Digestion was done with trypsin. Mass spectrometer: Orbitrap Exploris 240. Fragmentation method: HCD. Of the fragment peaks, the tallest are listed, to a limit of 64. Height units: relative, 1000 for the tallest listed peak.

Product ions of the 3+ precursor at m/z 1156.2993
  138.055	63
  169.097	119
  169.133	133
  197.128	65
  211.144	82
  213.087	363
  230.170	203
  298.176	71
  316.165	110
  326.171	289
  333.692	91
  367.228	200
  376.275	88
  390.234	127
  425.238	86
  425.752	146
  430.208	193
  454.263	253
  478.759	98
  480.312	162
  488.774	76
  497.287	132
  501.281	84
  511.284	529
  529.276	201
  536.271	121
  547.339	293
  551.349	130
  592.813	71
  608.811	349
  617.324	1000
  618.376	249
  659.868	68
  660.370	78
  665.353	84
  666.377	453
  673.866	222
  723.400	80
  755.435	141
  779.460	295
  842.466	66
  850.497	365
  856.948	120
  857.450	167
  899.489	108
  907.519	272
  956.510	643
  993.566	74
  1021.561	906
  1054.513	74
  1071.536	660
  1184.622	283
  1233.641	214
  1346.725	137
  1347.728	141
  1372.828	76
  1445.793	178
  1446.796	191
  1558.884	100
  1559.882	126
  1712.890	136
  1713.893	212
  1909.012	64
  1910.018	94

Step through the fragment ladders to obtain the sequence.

With m/z 1156.2993 and charge 3+, the precursor has a neutral mass of 3465.876 Da.

y ions read from the C-terminal end; the starting point is water plus a proton (19.018):
y1 376.275: +357.257 = K(+229.16)
y3 547.339: +171.064 = possibly G + N (order not shown)
y4 618.376: +71.037 = A
y5 755.435: +137.059 = H
y6 842.466: +87.031 = S
y7 899.489: +57.023 = G
y8 956.510: +57.021 = G
y9 1071.536: +115.026 = a mass that would fit D
y10 1184.622: +113.086 = L/I
y? 1712.890: +528.268 = a gap that this step does not resolve
y? 1909.012: +196.122 = possibly P + V (order not shown)
Subtracting the last y ion from MH+: 1557.87 = a gap that this step does not resolve

b series, N-terminal end first, starting from the mass of a proton (1.007):
b1 367.228: +366.221 = H with the terminal +229.16
b2 480.312: +113.084 = L/I
b3 551.349: +71.037 = A
b4 666.377: +115.028 = D
b5 779.460: +113.083 = L/I
b6 850.497: +71.037 = A
b7 907.519: +57.022 = G
b8 1021.561: +114.042 = N
b10 1233.641: +212.080 = possibly D + P (order not shown)
b11 1346.725: +113.084 = L/I
b12 1445.793: +99.068 = V
b13 1558.884: +113.091 = L/I

Combined: (tmt)-HLADLAGN[212.080]LVL[196.122][528.268]L[115.026]GGSHA[171.064]K(tmt). These steps give only the mass of each gap. Each L may be isoleucine.

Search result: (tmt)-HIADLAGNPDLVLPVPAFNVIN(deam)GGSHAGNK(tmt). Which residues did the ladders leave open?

PD accounts for the 212.080 gap (calc. 212.080).
PV accounts for the 196.122 gap (calc. 196.121).
PAFNV accounts for the 528.268 gap (calc. 528.270).
N(deam) accounts for the 115.026 gap (calc. 115.027).
GN accounts for the 171.064 gap (calc. 171.064).
Total: 3465.877 Da calculated, 3465.876 Da from the precursor.

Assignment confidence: 99%
Peaks accounted for:
376.275	y1
547.339	y3
618.376	y4
755.435	y5
842.466	y6
899.489	y7
956.510	y8
478.759	y8 2+
1071.536	y9
536.271	y9 2+
1184.622	y10
592.813	y10 2+
1712.890	y15
856.948	y15 2+
1909.012	y17
367.228	b1
480.312	b2
551.349	b3
666.377	b4
333.692	b4 2+
779.460	b5
390.234	b5 2+
850.497	b6
425.752	b6 2+
907.519	b7
454.263	b7 2+
1021.561	b8
511.284	b8 2+
1233.641	b10
617.324	b10 2+
1346.725	b11
673.866	b11 2+
1445.793	b12
723.400	b12 2+
1558.884	b13
1054.513	y9-NH3
608.811	b10-NH3 2+
665.353	b11-NH3 2+
1347.728	b25-H2O 2+
993.566	a8
169.097	PA internal
169.133	PV-CO internal
197.128	PV internal
211.144	LP internal
213.087	PD internal
316.165	PAF internal
326.171	PDL internal
425.238	PDLV internal
430.208	PAFN internal
529.276	PAFNV internal
230.170	tag ion
857.450	y15 2+ M+1
1446.796	b12 M+1
1559.882	b13 M+1
1713.893	y15 M+1
1910.018	y17 M+1